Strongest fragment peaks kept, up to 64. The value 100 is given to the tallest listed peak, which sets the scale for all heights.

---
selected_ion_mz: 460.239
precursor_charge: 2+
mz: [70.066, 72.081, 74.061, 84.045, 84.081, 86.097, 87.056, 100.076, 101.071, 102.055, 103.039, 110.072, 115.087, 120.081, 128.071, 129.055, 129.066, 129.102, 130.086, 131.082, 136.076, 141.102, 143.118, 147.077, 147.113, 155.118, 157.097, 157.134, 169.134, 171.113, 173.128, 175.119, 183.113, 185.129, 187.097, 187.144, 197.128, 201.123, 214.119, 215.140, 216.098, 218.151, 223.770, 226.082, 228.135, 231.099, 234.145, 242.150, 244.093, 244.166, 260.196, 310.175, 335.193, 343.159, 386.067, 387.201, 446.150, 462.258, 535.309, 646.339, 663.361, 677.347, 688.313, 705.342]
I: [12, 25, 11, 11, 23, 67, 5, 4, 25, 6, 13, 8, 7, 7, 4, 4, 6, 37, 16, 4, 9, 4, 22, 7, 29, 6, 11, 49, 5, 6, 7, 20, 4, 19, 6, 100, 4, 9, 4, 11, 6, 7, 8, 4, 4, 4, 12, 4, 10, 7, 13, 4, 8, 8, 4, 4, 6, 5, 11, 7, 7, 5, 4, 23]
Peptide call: TINESDLK (50%) or TINEESVK (45%)
The fragments do not clearly separate these candidates.
Fragment annotation for the leading candidate:
- a1, 74.061
- imm(E-H2O), 84.045
- imm(K-NH3), 84.081
- imm(L/I), 86.097
- imm(N), 87.056
- imm(E), 102.055
- y1-H2O, 129.102
- y1-NH3, 130.086
- y1, 147.113
- a2, 187.144
- b2-H2O, 197.128
- b2, 215.140
- y2, 260.196
- internal-NESD, 446.150
- y4, 462.258
- y6-NH3, 688.313
- y6, 705.342

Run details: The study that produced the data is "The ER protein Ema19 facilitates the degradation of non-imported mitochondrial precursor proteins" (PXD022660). Species in the dataset: Chlamydomonas reinhardtii and Saccharomyces cerevisiae. Conditions of this sample: material: cell lysate; medium: full medium with 2% glucose; extract: GFP-Trap co-immunoprecipitation, on-bead tryptic digest. enzyme=trypsin. What were the spectra measured on? Q Exactive HF. Charge deconvolution was applied to those fragments whose charge was readable.